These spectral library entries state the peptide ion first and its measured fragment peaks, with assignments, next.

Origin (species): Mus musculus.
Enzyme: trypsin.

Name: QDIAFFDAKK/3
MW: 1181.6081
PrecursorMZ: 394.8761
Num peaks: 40
110.07 9
120.08 100 immonium F
129.10 44 y_1-H2O+
130.09 13 y_1-NH3+
136.08 5
147.11 31 y_1+
159.09 17
173.13 7
175.12 7
183.15 5
185.16 8
191.12 14
200.14 8 int AK
201.12 15
220.15 7
246.13 6
267.15 5
275.21 6 y_2+
294.18 6
312.15 7
339.16 5 b_3-H2O+
340.15 8 b_3-NH3+
341.70 11
342.19 5
346.24 10 y_3+
350.70 28
359.69 10
376.22 7
378.21 6 y_6++
410.21 15 b_4-H2O+
411.19 7 b_4-NH3+
461.27 21 y_4+
508.23 6
520.27 15
562.30 13
577.32 7
608.34 24 y_5+
621.32 6
755.40 8 y_6+
826.45 6 y_7+
Estimated probability: 0.99

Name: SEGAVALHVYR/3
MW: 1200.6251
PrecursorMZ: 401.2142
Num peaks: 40
110.07 7 immonium H
113.07 7
120.08 8
126.05 5
129.10 31
130.09 16
136.08 7 immonium Y
144.08 6
147.11 49
154.05 4
158.09 6 y_1-NH3+
159.08 5
159.09 7
161.07 4
171.08 4
175.12 100 y_1+
189.09 13 a_2+
199.18 9
201.12 4
217.08 4 b_2+
227.10 5
227.18 11
228.13 6 int GAV
244.17 5
260.20 10
271.18 7
287.66 5 y_4++
314.15 5
357.25 4
366.25 5
379.72 4 y_6++
383.21 10
383.27 10
384.18 10
384.26 7
502.30 5
574.31 10 y_4+
615.38 10
687.39 8 y_5+
758.43 8 y_6+
Estimated probability: 0.95